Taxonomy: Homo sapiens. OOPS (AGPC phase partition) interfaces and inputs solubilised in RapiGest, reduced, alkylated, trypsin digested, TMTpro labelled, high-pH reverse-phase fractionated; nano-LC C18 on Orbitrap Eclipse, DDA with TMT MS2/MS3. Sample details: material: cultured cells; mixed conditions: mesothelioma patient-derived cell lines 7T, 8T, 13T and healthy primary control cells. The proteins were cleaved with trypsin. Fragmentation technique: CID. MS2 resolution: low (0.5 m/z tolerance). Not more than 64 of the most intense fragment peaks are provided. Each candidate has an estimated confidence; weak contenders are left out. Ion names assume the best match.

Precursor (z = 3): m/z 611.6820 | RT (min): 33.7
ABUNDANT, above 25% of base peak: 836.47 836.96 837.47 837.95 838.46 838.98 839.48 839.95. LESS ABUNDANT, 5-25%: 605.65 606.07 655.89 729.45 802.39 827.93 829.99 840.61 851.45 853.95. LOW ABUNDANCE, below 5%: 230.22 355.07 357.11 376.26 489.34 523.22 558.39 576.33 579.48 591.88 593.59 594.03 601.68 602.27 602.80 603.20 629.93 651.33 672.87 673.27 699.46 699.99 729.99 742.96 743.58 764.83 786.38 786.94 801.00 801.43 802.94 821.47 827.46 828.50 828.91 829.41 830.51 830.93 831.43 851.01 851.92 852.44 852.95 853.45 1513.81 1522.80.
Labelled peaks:
376.26 b_1
489.34 b_2
523.22 y_5
558.39 b_3-H2O
576.33 b_3
591.88 b_6++
606.07 parent-H2O+++
651.33 y_6
655.89 b_7++
672.87 y_10++
699.46 b_8++
729.45 y_11++
742.96 b_9++
829.99 b_11++
Interpretation: (tmtpro)-ALSSSK(tmtpro)QSSSSR (confidence 0.90)
Modifications: a TMTpro tag on the N-terminus and a TMTpro tag on K6
Elemental formula: C63[13C]14H135N19[15N]4O27
Precursor error: -0.4 ppm
Share of listed intensity explained: 9%
Bond coverage: 8 of 11
Protein's organism: Homo sapiens
Precursor neutral mass: 1832.024 Da
Stretches of unproven order: S4-K6